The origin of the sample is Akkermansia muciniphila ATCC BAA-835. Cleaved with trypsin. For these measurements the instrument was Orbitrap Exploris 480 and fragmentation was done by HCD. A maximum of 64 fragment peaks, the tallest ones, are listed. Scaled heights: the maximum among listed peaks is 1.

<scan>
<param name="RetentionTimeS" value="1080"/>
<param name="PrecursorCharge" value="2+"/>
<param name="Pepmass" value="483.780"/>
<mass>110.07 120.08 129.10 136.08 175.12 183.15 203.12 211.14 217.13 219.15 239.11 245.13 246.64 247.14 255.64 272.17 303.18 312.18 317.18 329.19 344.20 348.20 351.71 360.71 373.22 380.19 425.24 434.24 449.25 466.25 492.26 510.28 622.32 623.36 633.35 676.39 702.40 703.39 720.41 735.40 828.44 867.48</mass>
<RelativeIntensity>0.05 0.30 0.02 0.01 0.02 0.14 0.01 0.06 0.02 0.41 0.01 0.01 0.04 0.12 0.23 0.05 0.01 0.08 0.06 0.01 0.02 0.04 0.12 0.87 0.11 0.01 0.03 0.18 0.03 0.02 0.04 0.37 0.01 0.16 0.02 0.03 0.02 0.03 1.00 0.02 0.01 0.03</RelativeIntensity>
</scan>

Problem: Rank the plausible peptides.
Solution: VFPLHTPR
P(correct): 99%

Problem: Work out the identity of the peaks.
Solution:
110.07  immonium H
120.08  immonium F
175.12  y1
183.15  internal PL-28
211.14  internal PL
217.13  internal FP-28
219.15  a2
239.11  internal HT
245.13  internal FP
246.64  y4-18^2+
247.14  b2
255.64  y4^2+
272.17  y2
303.18  y5-18^2+
312.18  y5^2+
344.20  b3
348.20  internal PLH
351.71  y6-18^2+
360.71  y6^2+
373.22  y3
425.24  y7-18^2+
434.24  y7^2+
449.25  internal PLHT
492.26  y4-18
510.28  y4
623.36  y5
702.40  y6-18
703.39  y6-17
720.41  y6
867.48  y7

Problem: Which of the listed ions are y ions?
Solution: y1, y2, y3, y4, y5, y6 and y7.

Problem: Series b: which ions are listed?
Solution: b2 and b3.